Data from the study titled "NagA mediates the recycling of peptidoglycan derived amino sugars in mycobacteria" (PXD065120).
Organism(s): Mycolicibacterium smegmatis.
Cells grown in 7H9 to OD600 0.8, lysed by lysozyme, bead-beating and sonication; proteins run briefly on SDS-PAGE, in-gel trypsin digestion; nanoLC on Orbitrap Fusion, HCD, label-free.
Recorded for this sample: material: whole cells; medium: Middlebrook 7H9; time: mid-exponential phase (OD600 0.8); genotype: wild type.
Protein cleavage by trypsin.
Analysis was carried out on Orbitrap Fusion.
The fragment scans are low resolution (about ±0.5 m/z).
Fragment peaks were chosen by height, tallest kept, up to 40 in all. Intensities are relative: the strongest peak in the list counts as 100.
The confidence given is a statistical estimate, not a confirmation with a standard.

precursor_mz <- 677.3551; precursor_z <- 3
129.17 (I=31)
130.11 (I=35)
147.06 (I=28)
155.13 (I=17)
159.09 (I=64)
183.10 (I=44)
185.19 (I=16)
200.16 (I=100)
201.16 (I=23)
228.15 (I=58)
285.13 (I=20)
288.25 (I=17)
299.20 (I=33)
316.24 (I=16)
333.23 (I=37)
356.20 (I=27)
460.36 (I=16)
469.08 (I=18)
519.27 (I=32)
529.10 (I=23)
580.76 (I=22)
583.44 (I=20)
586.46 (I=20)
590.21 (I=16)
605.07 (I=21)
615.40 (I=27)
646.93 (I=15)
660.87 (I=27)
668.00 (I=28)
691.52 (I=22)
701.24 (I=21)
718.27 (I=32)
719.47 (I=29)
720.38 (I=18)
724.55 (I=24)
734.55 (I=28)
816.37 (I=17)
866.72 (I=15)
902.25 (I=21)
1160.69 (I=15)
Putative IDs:
* NLAFHLGGHINHSIWWK (confidence 0.60)
* NLAFHLGGHVNHTIWWK (confidence 0.35)
More than one sequence is compatible with the scan.
Observed mass: 2029.043 Da
Matched peaks (first sequence): 147.06 [y1+ +K] | 333.23 [y2+ +W] | 519.27 [y3+ +W] | 668.00 [y11++] | 724.55 [y12++ +L] | 529.10 [y13+++ +H] | 866.72 [y14++ +F] | 902.25 [y15++ +A] | 228.15 [b2+ +NL] | 299.20 [b3+ +A] | 583.44 [b5+ +FH] | 129.17 [y1-H2O+] | 130.11 [y1-NH3+] | 615.40 [y4-NH3+] | 200.16 [a2+] | 159.09 [immonium W]